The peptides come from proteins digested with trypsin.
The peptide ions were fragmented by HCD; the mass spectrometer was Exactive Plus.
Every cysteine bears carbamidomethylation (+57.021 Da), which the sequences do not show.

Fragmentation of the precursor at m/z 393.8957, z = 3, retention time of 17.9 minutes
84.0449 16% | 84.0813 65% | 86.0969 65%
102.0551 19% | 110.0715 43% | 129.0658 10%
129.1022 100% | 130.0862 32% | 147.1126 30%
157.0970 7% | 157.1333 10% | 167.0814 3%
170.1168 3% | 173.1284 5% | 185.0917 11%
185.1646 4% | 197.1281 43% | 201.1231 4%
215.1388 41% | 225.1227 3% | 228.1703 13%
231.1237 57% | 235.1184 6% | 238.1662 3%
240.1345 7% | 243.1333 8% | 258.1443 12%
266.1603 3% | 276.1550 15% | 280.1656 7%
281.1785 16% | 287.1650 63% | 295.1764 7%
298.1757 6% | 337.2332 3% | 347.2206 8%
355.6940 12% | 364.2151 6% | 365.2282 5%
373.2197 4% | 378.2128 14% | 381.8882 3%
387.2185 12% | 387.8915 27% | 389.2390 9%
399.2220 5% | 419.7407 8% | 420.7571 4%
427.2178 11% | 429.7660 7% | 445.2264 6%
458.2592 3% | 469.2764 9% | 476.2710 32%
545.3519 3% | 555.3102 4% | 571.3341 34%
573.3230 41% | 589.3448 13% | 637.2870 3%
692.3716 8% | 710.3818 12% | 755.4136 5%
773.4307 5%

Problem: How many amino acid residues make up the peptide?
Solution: Number of residues: 10.

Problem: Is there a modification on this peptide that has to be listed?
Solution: No, none.

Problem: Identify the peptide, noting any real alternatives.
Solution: EIVKHPSIEK 0.99

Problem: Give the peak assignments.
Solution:
84.0449	imm E-18
84.0813	imm K-17
86.0969	imm L/I
102.0551	a1
110.0715	imm H
129.1022	y1-18
130.0862	y1-17
147.1126	y1
157.0970	internal-PS-28
167.0814	internal-PS-18
173.1284	internal-SI-28
185.0917	internal-PS
201.1231	internal-SI
215.1388	a2
225.1227	b2-18
228.1703	internal-VK
235.1184	internal-HP
238.1662	internal-KH-28
243.1333	b2
258.1443	y2-18
266.1603	internal-KH
276.1550	y2
280.1656	y7^3+
287.1650	y5^2+
295.1764	b5-18^2+
298.1757	internal-PSI
355.6940	y6^2+
365.2282	internal-VKH
387.2185	b7-18^2+
387.8915	precursor-18^3+
389.2390	y3
419.7407	y7^2+
427.2178	internal-PSIE
458.2592	y4-18
469.2764	y8^2+
476.2710	y4
555.3102	y5-18
573.3230	y5
589.3448	b5-18
692.3716	y6-18
710.3818	y6
773.4307	b7-18